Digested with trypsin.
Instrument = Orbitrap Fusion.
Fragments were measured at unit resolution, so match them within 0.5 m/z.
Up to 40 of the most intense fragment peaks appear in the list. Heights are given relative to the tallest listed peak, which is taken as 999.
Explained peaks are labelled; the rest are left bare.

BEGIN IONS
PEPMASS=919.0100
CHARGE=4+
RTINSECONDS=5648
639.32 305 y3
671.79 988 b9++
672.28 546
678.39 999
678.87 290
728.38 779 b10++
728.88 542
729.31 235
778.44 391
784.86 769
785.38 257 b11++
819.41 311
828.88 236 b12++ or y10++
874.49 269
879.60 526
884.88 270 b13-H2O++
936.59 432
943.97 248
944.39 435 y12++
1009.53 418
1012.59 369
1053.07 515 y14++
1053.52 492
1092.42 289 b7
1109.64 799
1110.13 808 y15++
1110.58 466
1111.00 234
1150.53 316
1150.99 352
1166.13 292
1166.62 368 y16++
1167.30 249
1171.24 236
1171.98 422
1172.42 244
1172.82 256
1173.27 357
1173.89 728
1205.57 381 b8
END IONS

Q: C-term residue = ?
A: Residue: lysine (K).

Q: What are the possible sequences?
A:
1. [TMTpro]-MVNGQEELHIISMETTSIGK[TMTpro]NISTK[TMTpro] (prob. 0.99)

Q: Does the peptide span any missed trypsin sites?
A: 1, C-terminal to K20.

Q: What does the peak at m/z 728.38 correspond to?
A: The ion b10++ accounts for m/z 728.38: the first 10 residues (MVNGQEELHI), charge 2+.

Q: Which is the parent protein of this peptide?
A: Protein-glutamine gamma-glutamyltransferase 4 (TGM4, A0A5F8AHV0), residues 400 to 424; the same sequence is also encoded elsewhere (other genes: 1).